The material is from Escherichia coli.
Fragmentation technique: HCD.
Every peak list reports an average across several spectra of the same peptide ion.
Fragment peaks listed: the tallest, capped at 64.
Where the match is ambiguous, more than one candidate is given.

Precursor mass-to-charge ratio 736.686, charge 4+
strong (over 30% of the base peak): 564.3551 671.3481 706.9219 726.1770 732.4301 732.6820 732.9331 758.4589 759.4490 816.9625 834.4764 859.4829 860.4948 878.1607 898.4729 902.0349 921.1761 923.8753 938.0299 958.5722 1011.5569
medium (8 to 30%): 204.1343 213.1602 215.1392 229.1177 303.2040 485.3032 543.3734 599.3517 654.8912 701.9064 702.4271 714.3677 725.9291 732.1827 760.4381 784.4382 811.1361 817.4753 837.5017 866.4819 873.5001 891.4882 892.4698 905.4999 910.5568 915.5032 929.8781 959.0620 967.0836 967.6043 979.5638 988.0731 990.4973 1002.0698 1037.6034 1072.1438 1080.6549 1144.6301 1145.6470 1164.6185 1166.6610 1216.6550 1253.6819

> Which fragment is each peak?
213.1602 internal LV, 215.1392 internal TI, 229.1177 internal DI, 485.3032 y8(2+), 543.3734 y4, 564.3551 y14(3+), 654.8912 y11(2+), 671.3481 b6, 732.1827 prec-18(4+), 732.4301 prec-17(4+), 732.6820 prec-17(4+) isotope, 732.9331 y12(2+), 758.4589 y20(3+), 784.4382 b7, 837.5017 y14-17(2+), 898.4729 b9, 902.0349 y15-17(2+), 910.5568 y15(2+), 923.8753 b25(3+), 929.8781 y25(3+), 958.5722 y16-17(2+), 959.0620 y16-17(2+) isotope, 967.0836 y16(2+), 979.5638 b18-17(2+), 988.0731 b18(2+), 1011.5569 b10, 1072.1438 y19-17(2+), 1080.6549 y19(2+), 1144.6301 b21(2+), 1253.6819 b12

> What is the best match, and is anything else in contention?
RATINDIGGILELIRPLEQQGILVRR, probability 99%

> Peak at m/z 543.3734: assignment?
Ion: y4. m/z: 543.3734. Corresponds to the last 4 residues (LVRR), charge 1+.

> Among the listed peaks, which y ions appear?
y4, y8, y11, y12, y14, y15, y16, y19, y20 and y25.

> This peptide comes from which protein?
Amino-acid acetyltransferase (argA, P0A6C5), residues 300 to 325.

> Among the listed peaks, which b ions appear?
b6, b7, b9, b10, b12, b18, b21 and b25.